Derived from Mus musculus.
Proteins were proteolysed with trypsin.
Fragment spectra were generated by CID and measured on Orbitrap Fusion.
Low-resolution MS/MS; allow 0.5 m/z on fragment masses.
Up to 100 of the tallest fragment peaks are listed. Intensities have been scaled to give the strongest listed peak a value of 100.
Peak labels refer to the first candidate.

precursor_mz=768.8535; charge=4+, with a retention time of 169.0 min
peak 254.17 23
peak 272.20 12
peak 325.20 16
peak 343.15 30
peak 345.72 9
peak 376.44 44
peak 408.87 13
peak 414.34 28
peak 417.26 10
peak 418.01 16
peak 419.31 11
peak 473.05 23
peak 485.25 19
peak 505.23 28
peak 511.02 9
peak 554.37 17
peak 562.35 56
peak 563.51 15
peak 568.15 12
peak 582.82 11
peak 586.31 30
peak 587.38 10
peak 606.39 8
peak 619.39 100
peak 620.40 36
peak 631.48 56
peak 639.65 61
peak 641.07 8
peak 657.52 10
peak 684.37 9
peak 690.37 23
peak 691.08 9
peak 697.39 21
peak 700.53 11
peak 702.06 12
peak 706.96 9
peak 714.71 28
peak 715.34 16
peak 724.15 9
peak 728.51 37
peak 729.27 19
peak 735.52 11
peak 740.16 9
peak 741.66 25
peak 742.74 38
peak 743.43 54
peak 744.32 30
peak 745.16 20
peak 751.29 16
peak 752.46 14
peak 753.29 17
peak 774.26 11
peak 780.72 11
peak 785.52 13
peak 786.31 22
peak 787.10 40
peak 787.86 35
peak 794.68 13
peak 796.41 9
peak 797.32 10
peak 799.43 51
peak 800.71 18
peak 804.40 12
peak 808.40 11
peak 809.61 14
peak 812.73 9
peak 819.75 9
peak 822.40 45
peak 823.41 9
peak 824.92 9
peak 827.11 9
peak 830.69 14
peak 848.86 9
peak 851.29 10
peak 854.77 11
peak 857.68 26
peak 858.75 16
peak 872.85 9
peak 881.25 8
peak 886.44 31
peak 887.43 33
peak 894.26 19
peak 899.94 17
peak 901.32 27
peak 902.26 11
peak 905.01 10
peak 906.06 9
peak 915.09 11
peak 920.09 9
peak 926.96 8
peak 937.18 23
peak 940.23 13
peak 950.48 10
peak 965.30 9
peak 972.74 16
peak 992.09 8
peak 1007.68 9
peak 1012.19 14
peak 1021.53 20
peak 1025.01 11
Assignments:
| m/z | ion |
|---|---|
| 254.17 | b(3)-H2O |
| 272.20 | b(3) |
| 325.20 | b(4)-H2O |
| 343.15 | b(4) |
| 376.44 | y(1) |
| 485.25 | b(6) |
| 562.35 | y(3) |
| 563.51 | y(3) 13C |
| 586.31 | b(7) |
| 587.38 | b(7) 13C |
| 619.39 | y(4) |
| 620.40 | y(4) 13C |
| 631.48 | y(12)²⁺ |
| 690.37 | y(5) |
| 728.51 | b(9) |
| 743.43 | y(14)²⁺ |
| 787.10 | y(15)²⁺ |
| 799.43 | b(10) |
| 822.40 | y(16)²⁺ or b(21)²⁺ |
| 886.44 | b(11) |
| 937.18 | y(19)²⁺ |
| 972.74 | y(20)²⁺ |
Hits:
- [Acetyl]-AASAAATAAASAATAASAASGS[Phospho]PGSGEGSAGGEK[TMT6plex]	90%
Mods: acetylation on the N-terminus, phosphorylation on S22 and a TMT 6/10/11-plex tag on K34; Chemical formula: C117[13C]4H200N36[15N]O54P; Mass error: -1.1 ppm; Bonds covered: 16 of 33; Source protein: Transcription intermediary factor 1-beta (Trim28, Q62318); Protein's organism: Mus musculus; Order not fixed by the main ion series: A1-S3, A12-T14, A16-A19, G21-S22, P23-S29, G32-E33